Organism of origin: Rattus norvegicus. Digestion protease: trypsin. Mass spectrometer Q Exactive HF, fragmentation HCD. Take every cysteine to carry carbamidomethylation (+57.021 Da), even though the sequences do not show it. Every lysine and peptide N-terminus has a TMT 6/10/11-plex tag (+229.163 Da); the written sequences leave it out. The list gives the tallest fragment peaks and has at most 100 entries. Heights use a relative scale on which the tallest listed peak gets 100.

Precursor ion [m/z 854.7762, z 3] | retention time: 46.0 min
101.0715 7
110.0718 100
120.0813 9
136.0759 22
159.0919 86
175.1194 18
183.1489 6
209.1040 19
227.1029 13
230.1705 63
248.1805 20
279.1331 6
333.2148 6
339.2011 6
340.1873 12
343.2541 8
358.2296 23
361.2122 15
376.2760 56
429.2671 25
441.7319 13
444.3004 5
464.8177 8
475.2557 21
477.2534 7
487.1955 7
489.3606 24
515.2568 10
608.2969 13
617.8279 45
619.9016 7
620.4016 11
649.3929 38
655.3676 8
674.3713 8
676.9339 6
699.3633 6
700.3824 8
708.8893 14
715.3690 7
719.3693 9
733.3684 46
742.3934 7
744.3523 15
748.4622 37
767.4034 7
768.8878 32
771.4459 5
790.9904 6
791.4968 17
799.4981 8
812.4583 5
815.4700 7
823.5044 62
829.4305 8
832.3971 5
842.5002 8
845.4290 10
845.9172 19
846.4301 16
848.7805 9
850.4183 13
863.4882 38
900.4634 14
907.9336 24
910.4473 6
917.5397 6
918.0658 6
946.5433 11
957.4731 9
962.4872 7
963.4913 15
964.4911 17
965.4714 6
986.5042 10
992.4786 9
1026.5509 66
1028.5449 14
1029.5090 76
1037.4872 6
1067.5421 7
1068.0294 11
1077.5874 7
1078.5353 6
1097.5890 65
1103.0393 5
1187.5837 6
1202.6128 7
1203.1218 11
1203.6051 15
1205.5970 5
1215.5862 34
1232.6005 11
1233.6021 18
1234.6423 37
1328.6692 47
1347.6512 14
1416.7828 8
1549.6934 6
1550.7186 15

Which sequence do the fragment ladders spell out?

The neutral mass is 2561.307 Da for the 3+ precursor at m/z 854.7762.

The y series goes from the C-terminus, and its starting value is water plus a proton (19.018):
y1 376.2760: +357.2582 = K(+229.16)
y2 489.3606: +113.0846 = L/I
y3 649.3929: +160.0323 = C(+57.02)
y4 748.4622: +99.0693 = V
y5 863.4882: +115.0260 = D
y6 1026.5509: +163.0627 = Y
y7 1097.5890: +71.0381 = A
y8 1234.6423: +137.0533 = H
From the last y ion up to MH+: 1327.67 = an unread stretch

For the b series, read from the N-terminus and start from a proton (1.007):
b1 358.2296: +357.2223 = Q with the terminal +229.16
b2 429.2671: +71.0375 = A
b4 655.3676: +226.1005 = a gap, perhaps E + P
b5 742.3934: +87.0258 = S
b6 829.4305: +87.0371 = S
b7 900.4634: +71.0329 = A
b8 1029.5090: +129.0456 = E
b9 1215.5862: +186.0772 = W
b10 1328.6692: +113.0830 = L/I

These singly charged ions give only part of the sequence: QA[226.1005]SSAEWLHAYDVCLK. Leu and Ile weigh the same, so both are written L.

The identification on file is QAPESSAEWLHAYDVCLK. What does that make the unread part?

PE accounts for the 226.1005 gap (calc. 226.095).
Its calculated mass is 2561.299 Da, and the precursor gives 2561.307.

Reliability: firm
Identified fragments: 110.0718 [Imm-H]; 159.0919 [Imm-W]; 1029.5090 [b8]; 1026.5509 [y6]; 1097.5890 [y7]; 230.1705 [cleaved tag]; 376.2760 [y1]; 1328.6692 [b10]; 733.3684 [b11²⁺]; 617.8279 [y8²⁺]; 649.3929 [y3]; 863.4882 [y5]; 1234.6423 [y8]; 748.4622 [y4]; 1215.5862 [b9]; 768.8878 [b12²⁺]; 429.2671 [b2]; 907.9336 [b14²⁺]; 489.3606 [y2]; 358.2296 [b1]; 136.0759 [Imm-Y]; 209.1040 [int(HA)]; 900.4634 [b7]; 850.4183 [b13²⁺]; 227.1029 [int(PE)]; 848.7805 [precursor-H2O³⁺]; 957.4731 [b15²⁺]; 655.3676 [b4]; 829.4305 [b6]; 674.3713 [y9²⁺]; 487.1955 [int(HAYD)]; 742.3934 [b5]; 101.0715 [Imm-Q]; 767.4034 [y10²⁺]; 1037.4872 [b16²⁺]; 1103.0393 [y17²⁺]